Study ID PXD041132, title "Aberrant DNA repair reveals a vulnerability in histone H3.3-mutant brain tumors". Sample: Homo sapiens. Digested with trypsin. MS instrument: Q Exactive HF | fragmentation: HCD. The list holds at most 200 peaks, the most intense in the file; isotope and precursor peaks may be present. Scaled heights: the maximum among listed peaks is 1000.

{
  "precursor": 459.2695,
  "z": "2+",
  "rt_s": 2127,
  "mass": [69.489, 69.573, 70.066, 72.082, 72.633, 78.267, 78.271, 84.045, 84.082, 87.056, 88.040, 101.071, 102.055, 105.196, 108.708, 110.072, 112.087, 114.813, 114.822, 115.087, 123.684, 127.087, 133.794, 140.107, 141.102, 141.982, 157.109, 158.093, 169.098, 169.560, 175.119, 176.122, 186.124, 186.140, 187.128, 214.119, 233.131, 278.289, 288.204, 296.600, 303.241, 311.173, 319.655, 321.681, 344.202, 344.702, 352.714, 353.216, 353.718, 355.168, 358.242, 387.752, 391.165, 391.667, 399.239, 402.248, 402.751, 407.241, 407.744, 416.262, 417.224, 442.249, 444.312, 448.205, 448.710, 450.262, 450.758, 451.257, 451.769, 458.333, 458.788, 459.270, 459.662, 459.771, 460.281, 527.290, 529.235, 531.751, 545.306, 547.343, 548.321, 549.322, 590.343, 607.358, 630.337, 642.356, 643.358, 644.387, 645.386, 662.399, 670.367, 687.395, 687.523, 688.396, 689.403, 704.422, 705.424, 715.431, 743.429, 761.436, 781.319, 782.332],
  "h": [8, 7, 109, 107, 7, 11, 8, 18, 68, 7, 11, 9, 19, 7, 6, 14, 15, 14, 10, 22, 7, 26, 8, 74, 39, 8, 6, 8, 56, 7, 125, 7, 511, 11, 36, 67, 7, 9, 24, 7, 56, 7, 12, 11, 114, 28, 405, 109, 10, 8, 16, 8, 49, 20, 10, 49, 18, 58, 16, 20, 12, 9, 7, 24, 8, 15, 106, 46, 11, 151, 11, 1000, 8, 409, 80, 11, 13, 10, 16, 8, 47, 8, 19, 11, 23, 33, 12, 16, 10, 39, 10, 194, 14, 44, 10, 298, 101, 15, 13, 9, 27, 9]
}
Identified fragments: immonium P 70.066; immonium V 72.082; a1 87.056; immonium R-NH3 112.087; y1-H2O 157.109; y1-NH3 158.093; y1 175.119; y1+i 176.122; a2 186.124; a2+i 187.128; b2 214.119; y2 288.204; b3 311.173; y5-NH3(2+) 344.202; y5-NH3(2+)+i 344.702; y5(2+) 352.714; y5(2+)+i 353.216; y5(2+)+2i 353.718; y6(2+) 402.248; y6(2+)+i 402.751; int. PYR 417.224; precursor-H2O(2+) 450.262; precursor-NH3(2+) 450.758; precursor-NH3(2+)+i 451.257; precursor(2+) 459.270; precursor(2+)+i 459.771; y4-NH3 590.343; b5 630.337; y5-NH3 687.395; y5-NH3+i 688.396; y5-NH3+2i 689.403; y5 704.422; y5+i 705.424; a6 715.431; b6 743.429
Top candidate: NVPYRIR
Estimated confidence: almost certain, 98%
PTMs: none | Calculated mass: 916.5243 Da | Precursor mass error: +0.2 ppm | Matched intensity: 74% | Bond coverage: 5 of 6 | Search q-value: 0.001 | Protein: Large ribosomal subunit protein eL31 (RPL31, P62899) | Protein positions: 79-85 | Species: Homo sapiens | Order not fixed by the main ion series: Y4-R5